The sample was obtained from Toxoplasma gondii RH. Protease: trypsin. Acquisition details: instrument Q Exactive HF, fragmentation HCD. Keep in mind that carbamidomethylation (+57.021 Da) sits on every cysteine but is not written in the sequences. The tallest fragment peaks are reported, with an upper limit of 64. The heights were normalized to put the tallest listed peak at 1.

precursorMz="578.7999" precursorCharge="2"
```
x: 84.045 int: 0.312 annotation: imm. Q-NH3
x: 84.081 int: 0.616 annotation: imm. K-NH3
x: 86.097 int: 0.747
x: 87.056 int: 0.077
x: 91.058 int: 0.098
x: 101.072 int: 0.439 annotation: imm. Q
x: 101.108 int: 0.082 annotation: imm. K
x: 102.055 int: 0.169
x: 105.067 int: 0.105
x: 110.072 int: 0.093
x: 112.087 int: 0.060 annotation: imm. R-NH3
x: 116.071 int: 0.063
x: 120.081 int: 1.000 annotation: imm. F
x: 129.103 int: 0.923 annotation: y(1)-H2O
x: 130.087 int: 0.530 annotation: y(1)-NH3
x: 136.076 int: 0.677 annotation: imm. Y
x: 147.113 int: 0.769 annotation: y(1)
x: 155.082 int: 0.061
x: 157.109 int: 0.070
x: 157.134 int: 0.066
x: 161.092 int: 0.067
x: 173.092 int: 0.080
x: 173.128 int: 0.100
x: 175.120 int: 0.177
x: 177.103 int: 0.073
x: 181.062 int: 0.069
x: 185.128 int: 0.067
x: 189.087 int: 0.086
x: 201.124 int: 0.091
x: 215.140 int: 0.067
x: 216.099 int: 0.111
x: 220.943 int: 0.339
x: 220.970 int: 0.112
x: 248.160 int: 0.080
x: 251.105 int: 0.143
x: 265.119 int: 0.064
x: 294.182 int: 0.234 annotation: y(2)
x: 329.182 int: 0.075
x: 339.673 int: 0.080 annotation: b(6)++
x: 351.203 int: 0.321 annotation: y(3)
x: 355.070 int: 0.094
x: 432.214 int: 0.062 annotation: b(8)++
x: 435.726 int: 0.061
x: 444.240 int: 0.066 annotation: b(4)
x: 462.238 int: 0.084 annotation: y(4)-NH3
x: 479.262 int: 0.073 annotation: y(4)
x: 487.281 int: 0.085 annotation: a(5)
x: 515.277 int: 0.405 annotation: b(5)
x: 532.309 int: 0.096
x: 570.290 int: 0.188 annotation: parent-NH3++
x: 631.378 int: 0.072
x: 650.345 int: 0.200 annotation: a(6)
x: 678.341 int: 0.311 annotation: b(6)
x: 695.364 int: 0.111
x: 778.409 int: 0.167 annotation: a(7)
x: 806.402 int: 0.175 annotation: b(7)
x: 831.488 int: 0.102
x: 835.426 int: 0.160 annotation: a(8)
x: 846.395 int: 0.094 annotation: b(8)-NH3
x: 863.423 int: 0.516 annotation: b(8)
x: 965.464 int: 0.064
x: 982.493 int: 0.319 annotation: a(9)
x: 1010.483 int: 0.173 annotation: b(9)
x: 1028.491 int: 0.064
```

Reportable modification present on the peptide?
No, none.

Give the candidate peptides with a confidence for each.
RGVMAYQGFK, probability 0.99

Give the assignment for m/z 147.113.
At m/z 147.113: y(1), corresponding to the last residue (K), charge 1+.